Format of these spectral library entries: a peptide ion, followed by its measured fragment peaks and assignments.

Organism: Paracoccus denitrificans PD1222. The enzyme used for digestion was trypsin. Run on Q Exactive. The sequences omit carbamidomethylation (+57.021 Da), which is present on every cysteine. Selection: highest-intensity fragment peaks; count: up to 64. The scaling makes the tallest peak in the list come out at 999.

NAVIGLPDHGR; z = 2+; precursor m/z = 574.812
  84.045 | 83
  84.082 | 910
  86.097 | 998 <immonium L/I>
  101.071 | 284
  110.072 | 999 <immonium H>
  120.081 | 170
  129.103 | 567
  141.066 | 87
  141.103 | 172
  147.113 | 353
  158.093 | 496 <a2>
  169.097 | 103
  171.113 | 106 <int AV>
  175.119 | 602 <y1>
  185.165 | 318 <int VI-CO>
  186.088 | 960 <b2>
  187.108 | 305
  199.181 | 114
  201.124 | 132
  213.159 | 86 <int VI>
  226.119 | 145
  227.176 | 146
  237.124 | 169
  246.181 | 122
  257.161 | 116 <a3>
  285.156 | 818 <b3>
  329.145 | 87
  347.229 | 114
  369.200 | 569 <y3>
  390.234 | 111
  493.624 | 93
  556.317 | 148
  581.283 | 498 <y5>
  615.386 | 140
  694.357 | 109
  737.391 | 171
  751.381 | 548 <y7>
  864.471 | 638 <y8>
  963.536 | 118 <y9>
  1021.536 | 324
Estimated probability: 99%